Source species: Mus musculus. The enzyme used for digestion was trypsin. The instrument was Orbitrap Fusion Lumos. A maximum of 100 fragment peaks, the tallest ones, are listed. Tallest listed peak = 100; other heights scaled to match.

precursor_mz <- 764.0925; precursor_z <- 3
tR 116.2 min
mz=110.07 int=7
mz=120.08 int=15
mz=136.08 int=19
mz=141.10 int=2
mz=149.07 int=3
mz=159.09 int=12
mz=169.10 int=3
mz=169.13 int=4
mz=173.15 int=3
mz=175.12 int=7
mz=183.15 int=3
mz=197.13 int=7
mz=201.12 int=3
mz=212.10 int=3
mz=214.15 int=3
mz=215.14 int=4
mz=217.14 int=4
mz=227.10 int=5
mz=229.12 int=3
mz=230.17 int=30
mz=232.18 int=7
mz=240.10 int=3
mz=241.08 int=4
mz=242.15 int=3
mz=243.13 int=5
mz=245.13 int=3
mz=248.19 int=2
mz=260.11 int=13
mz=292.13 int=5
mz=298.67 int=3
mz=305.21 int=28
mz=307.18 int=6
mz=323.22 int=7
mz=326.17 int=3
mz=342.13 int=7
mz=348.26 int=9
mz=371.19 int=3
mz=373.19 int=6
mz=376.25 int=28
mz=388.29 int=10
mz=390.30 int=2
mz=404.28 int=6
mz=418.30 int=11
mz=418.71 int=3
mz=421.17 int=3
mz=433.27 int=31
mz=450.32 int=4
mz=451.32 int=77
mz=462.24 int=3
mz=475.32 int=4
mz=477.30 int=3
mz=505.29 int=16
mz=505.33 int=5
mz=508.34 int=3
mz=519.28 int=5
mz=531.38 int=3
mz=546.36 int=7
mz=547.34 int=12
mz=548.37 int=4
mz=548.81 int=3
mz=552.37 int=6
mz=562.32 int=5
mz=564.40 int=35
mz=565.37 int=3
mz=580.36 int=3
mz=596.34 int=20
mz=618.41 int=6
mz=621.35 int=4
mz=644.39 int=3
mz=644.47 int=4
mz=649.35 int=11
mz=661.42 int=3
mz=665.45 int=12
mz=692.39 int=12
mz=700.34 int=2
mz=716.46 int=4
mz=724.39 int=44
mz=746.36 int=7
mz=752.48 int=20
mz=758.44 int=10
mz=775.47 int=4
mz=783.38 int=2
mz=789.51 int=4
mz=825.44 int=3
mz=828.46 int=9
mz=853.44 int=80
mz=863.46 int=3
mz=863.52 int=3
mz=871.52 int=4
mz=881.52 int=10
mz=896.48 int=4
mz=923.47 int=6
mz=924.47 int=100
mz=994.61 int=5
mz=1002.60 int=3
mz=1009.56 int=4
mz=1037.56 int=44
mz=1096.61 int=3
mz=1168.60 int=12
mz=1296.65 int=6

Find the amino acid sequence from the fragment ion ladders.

Neutral mass 2289.256 Da (precursor m/z 764.0925, 3+).

y ions, from the C-terminus, starting at water plus a proton (19.018):
y1 451.32: +432.30 = K(+304.21)
y2 564.40: +113.08 = L/I
y3 665.45: +101.05 = T
y4 752.48: +87.03 = S
y5 881.52: +129.04 = E
y6 994.61: +113.09 = L/I
Step from the final y ion to the whole peptide (MH+): 1295.65 = an unresolved gap

b series read N-terminus first; origin at a proton (1.007):
b1 433.27: +432.26 = Q with the terminal +304.21
b2 596.34: +163.07 = Y
b3 724.39: +128.05 = Q
b4 853.44: +129.05 = E
b5 924.47: +71.03 = A
b6 1037.56: +113.09 = L/I
b7 1168.60: +131.04 = M
b8 1296.65: +128.05 = Q

The peptide in the match is [+304.2071]-QYQEALMQLESTLK[+304.2071], at 2289.254 Da by calculation. The steps do not tell L from I, so the letters chosen there are not shown by the ladders.

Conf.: 99%
Fragment ions:
b_5	924.47
b_4	853.44
y_1	451.32
b_6	1037.56
b_3	724.39
y_2	564.40
b_1	433.27
tag ion	305.21
y_4	752.48
b_2	596.34
imm Y	136.08
int MQ	260.11
b_7	1168.60
y_3	665.45
y_5	881.52
int TL-H2O	197.13
int LMQ	373.19
b_8	1296.65
int LE	243.13
int YQ	292.13
y_6	994.61
int TL	215.14
int LM-CO	217.14
a_5	896.48
a_6	1009.56
y_5-H2O	863.52
int QL-CO	214.15
int LM	245.13
int QL	242.15
a_4	825.44
int QLE	371.19
int YQE	421.17